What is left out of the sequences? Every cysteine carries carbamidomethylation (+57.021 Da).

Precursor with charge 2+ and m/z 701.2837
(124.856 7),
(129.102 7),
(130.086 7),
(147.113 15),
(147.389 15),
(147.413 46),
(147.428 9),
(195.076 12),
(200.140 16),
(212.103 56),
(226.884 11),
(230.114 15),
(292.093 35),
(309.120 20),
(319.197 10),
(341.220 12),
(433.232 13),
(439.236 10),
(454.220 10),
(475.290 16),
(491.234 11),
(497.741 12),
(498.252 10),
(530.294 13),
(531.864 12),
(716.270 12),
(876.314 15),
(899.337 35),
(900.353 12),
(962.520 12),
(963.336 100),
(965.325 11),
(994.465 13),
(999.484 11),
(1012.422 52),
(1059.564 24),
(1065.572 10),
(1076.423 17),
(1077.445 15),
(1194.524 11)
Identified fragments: {"129.102": "y1-H2O", "130.086": "y1-NH3", "147.113": "y1", "195.076": "b2-NH3", "212.103": "b2", "309.120": "b3-NH3", "439.236": "b4", "454.220": "y3", "716.270": "y5", "876.314": "y6", "899.337": "y7-CH4SO", "963.336": "y7", "1012.422": "y8-CH4SO", "1076.423": "y8"}
Match: NPNLSCM(ox)DCFK
Match probability: 0.99
Mods: oxidation on M7
Elemental formula: C56H88N16O20S3
Calculated monoisotopic mass: 1400.5523 Da
Precursor mass error: +0.4 ppm
Share of listed intensity explained: 49%
Neutral mass: 1400.553 Da

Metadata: Organisms in this study: Spodoptera frugiperda and Trichoplusia ni. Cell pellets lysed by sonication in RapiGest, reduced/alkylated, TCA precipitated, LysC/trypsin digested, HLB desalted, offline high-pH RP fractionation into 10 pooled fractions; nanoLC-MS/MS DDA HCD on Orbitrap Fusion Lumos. Sample conditions: strain: High Five; material: cells; extract: tryptic peptides, high pH reversed-phase prefractionated; method: MaxQuant Andromeda peak list, HCD FTMS. Cleavage enzyme: trypsin. Where isotope peaks gave a fragment's charge, it was converted to its singly charged m/z.